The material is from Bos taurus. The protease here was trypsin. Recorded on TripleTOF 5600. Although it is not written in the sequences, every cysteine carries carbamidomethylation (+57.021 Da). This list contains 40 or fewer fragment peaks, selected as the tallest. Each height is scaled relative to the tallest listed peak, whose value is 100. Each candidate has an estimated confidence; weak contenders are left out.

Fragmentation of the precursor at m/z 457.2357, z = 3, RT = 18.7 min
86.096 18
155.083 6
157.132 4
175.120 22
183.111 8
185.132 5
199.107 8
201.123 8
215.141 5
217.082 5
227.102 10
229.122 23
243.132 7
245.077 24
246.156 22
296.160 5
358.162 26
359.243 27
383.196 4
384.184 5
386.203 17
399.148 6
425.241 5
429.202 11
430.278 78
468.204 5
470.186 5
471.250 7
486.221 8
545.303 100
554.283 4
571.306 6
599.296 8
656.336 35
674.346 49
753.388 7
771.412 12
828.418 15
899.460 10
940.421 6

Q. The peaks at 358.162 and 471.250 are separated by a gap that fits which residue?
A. Peak-to-peak difference 113.088; matches leucine or isoleucine (L/I), residue mass 113.084.

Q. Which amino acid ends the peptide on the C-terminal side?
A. Arginine (R)

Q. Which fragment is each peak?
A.
86.10	immonium L/I
155.08	int GP
175.12	y1
199.11	int PE-28
201.12	a2
215.14	int EL-28
217.08	int DE-28
227.10	int PE
229.12	b2
243.13	int EL
245.08	int DE
246.16	y2
358.16	b3
359.24	y3
386.20	y7(2+)
429.20	int DELA
430.28	y4
471.25	b4
545.30	y5
571.31	y11(2+)
599.30	b6
656.34	y6-18
674.35	y6
753.39	y7-18
771.41	y7
828.42	y8
899.46	y9
940.42	b9

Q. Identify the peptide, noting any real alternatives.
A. LDELAGPEDALAR
Confidence: very high, 99%
Runners-up: none

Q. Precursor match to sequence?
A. By calculation the m/z is 457.2368, which means an error of -2.4 ppm.

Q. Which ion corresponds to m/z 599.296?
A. m/z 599.296 corresponds to b6, i.e. the first 6 residues (LDELAG), charge 1+.